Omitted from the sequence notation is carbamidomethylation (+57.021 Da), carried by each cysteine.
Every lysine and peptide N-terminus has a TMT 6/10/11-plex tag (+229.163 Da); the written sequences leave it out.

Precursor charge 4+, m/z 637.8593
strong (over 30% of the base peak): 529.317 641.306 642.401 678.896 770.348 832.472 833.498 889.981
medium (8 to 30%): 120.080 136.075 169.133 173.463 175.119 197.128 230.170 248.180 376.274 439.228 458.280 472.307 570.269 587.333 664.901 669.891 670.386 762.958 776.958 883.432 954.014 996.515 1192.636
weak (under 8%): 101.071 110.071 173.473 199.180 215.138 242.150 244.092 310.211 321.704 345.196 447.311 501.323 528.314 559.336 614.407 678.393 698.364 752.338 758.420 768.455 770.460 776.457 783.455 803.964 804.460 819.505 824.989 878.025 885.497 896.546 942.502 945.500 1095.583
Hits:
* DLALQDGGKPVLIEAMTYR, very strong
Chemical formula: C108[13C]8H192N26[15N]2O33S
Theoretical neutral mass: 2547.4136 Da
Explained intensity: 83%
Bond coverage: 16 of 18
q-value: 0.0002
Organism: Chaetomium thermophilum
Measured neutral mass: 2547.408 Da
Residues whose order the peaks leave open: G8-K9, T17-Y18
Fragment assignments: 101.071 (immonium Q), 136.075 (immonium Y), 169.133 (int. PV-CO), 175.119 (y1), 197.128 (int. PV), 230.170 (cleaved tag), 242.150 (int. LQ), 244.092 (int. QD), 310.211 (int. PVL), 345.196 (b1), 439.228 (y3), 458.280 (b2), 472.307 (int. GGK), 501.323 (a3), 529.317 (b3), 570.269 (y4), 587.333 (int. DGGK), 614.407 (a4), 641.306 (y5), 642.401 (b4), 669.891 (b9-H2O^2+), 670.386 (b9-NH3^2+), 678.896 (b9^2+), 752.338 (y6-H2O), 770.348 (y6), 770.460 (b5), 776.958 (b11^2+), 803.964 (y12^2+), 804.460 (y12^2+ isotope), 824.989 (b12-NH3^2+), 832.472 (y13^2+), 833.498 (b12^2+), 883.432 (y7), 889.981 (y14^2+), 942.502 (b7), 945.500 (y15-NH3^2+), 954.014 (y15^2+), 996.515 (y8), 1095.583 (y9), 1192.636 (y10)

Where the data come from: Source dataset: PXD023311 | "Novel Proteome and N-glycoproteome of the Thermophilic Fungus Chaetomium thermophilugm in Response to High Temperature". Taxonomy: Thermochaetoides thermophila. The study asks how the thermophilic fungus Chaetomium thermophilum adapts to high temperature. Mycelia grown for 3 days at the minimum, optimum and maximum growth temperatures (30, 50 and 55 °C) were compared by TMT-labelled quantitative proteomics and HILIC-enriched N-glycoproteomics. Recorded for this sample: strain: CGMCC 3.17990; material: mycelium; medium: CCM medium; time: 3 days growth; temperature: 30, 50 and 55 °C mixed in one TMT set; fraction: 10. The digest was prepared with trypsin. Data were collected with HCD fragmentation on Q Exactive Plus.